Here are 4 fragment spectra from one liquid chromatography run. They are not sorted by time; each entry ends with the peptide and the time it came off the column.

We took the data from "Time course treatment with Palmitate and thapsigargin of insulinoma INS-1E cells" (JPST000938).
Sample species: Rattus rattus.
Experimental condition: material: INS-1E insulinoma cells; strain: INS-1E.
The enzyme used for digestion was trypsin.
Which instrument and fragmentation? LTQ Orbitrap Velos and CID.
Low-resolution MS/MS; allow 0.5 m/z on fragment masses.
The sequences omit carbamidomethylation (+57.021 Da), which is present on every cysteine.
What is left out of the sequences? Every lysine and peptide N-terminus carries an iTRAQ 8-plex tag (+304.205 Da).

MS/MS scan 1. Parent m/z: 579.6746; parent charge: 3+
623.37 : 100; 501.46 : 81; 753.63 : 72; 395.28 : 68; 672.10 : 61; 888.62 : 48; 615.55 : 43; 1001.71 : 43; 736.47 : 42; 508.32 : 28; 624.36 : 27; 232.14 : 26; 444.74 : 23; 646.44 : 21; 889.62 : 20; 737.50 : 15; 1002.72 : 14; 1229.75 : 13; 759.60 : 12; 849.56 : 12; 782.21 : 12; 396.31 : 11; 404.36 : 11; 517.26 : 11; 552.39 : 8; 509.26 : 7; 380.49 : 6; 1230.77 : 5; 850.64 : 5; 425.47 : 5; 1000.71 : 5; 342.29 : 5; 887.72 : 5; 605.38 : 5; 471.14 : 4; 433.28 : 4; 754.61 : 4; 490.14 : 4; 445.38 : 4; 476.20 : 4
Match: VLELEILDLYGR, probability 99%
Annotated peaks: 232.14 y2 | 380.49 b4²⁺ | 395.28 y3 | 396.31 y3+i | 404.36 b1 | 425.47 y7²⁺ | 444.74 b5²⁺ | 490.14 y8²⁺ | 501.46 b6²⁺ | 508.32 y4 | 509.26 y4+i | 605.38 y5-H2O | 615.55 b8²⁺ | 623.37 y5 | 624.36 y5+i | 646.44 b3 | 672.10 b9²⁺ | 736.47 y6 | 737.50 y6+i | 753.63 b10²⁺ | 759.60 b4 | 782.21 b11²⁺ | 849.56 y7 | 850.64 y7+i | 888.62 b5 | 889.62 b5+i | 1001.71 b6 | 1002.72 b6+i | 1229.75 b8 | 1230.77 b8+i
tR = 65.0 min

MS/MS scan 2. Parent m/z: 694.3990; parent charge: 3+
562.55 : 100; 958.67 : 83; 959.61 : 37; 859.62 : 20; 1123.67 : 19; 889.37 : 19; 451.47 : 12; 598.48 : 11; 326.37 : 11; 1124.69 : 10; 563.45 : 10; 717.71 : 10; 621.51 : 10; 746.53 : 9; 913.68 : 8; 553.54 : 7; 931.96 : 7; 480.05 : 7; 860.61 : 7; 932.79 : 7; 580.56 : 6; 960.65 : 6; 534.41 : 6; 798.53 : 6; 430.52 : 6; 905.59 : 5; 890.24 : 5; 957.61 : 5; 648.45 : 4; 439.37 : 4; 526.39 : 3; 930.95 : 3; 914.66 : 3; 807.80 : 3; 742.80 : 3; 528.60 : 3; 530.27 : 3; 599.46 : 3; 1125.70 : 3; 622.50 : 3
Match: ASAPDLVPLDLSM(+15.99)K, probability 99%
Annotated peaks: 451.47 y1 | 480.05 b7²⁺ | 528.60 b8²⁺ | 534.41 b3 | 553.54 y7-H2O²⁺ | 562.55 y7²⁺ | 598.48 y2 | 599.46 y2+i | 746.53 b5 | 798.53 y4 | 859.62 b6 | 860.61 b6+i | 913.68 y5 | 914.66 y5+i | 958.67 b7 | 959.61 b7+i | 1123.67 y7 | 1124.69 y7+i
tR = 52.6 min

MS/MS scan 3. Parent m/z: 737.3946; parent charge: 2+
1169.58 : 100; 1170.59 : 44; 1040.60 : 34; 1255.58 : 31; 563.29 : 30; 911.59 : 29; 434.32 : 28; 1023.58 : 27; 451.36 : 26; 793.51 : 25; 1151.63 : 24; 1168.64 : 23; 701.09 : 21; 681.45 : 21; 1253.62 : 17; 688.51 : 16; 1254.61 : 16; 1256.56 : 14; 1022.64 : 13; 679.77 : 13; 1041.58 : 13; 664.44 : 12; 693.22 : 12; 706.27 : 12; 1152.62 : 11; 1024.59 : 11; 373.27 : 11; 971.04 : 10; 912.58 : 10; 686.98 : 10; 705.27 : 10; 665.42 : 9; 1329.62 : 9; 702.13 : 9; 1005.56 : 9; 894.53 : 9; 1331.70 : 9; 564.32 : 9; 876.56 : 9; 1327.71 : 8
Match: EETETEK, probability 99%
Annotated peaks: 434.32 b1 | 451.36 y1 | 563.29 b2 | 564.32 b2+i | 664.44 b3 | 681.45 y3 | 793.51 b4 or y4-NH3 | 876.56 b5-H2O | 894.53 b5 | 911.59 y5 | 912.58 y5+i | 1005.56 b6-H2O | 1022.64 y6-H2O | 1023.58 b6 | 1024.59 b6+i | 1040.60 y6 | 1041.58 y6+i
tR = 12.2 min

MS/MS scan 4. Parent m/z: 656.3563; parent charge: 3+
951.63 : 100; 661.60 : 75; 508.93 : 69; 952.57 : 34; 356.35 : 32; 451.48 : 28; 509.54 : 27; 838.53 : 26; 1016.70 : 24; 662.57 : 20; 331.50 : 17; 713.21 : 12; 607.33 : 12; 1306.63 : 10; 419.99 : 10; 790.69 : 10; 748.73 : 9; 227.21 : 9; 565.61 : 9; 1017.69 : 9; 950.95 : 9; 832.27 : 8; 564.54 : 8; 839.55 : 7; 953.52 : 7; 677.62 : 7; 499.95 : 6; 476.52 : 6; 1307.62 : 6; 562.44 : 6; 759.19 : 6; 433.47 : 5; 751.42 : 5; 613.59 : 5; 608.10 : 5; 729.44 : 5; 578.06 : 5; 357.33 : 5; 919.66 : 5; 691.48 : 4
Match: GAEEM(+15.99)LPEEPLK, probability 99%
Annotated peaks: 331.50 y3²⁺ | 419.99 b5²⁺ | 451.48 y1 | 476.52 b6²⁺ | 499.95 y6-H2O²⁺ | 508.93 y6²⁺ | 562.44 b3 | 564.54 y2 | 565.61 y7²⁺ | 661.60 y3 | 662.57 y3+i | 691.48 b4 | 790.69 y4 | 838.53 b5 | 839.55 b5+i | 919.66 y5 | 951.63 b6 | 952.57 b6+i | 1016.70 y6 | 1017.69 y6+i | 1306.63 b9 | 1307.62 b9+i
tR = 42.1 min